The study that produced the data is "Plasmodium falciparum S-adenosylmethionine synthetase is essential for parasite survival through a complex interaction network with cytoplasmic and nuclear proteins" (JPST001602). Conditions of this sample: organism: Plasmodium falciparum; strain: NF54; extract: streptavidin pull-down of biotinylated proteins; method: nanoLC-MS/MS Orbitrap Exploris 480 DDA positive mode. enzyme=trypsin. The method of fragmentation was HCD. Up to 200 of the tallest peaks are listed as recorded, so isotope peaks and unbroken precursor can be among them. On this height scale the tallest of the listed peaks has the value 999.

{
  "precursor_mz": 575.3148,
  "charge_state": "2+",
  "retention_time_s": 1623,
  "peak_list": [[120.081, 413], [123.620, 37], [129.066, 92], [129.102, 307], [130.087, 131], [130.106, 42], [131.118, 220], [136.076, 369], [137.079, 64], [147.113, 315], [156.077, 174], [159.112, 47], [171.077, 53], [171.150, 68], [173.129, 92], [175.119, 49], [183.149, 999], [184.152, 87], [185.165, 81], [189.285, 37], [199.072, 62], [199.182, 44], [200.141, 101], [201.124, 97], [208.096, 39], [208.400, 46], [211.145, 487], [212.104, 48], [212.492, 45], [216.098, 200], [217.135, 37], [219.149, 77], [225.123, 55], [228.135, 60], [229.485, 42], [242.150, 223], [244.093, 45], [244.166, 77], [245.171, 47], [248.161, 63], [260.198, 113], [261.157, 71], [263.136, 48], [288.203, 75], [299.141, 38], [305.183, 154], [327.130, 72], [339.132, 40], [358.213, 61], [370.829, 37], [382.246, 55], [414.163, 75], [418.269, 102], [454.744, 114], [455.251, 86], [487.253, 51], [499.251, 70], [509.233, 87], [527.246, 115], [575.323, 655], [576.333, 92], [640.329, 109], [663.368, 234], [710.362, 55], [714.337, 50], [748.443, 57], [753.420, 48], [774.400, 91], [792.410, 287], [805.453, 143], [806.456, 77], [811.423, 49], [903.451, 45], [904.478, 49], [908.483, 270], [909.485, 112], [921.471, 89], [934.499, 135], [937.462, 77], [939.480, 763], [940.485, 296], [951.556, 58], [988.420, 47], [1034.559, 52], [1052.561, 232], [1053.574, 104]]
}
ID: PLFESGTLGTK
Estimated probability: 99%
Modified residues: none; Calculated monoisotopic mass: 1148.6077 Da; Precursor error: +6.4 ppm; Matched intensity: 47%; Stretches of unproven order: S5-T7
Fragment annotation:
mz,ion
120.081,imm(F)
129.102,y1-H2O
130.087,y1-NH3
130.106,y1-H2O 13C
147.113,y1
183.149,a2
184.152,a2 13C
211.145,b2
248.161,y2
305.183,y3
358.213,b3
418.269,y4
487.253,b4
663.368,y7
774.400,y8-H2O
792.410,y8
921.471,y9-H2O
939.480,y9
940.485,y9 13C
1034.559,y10-H2O
1052.561,y10
1053.574,y10 13C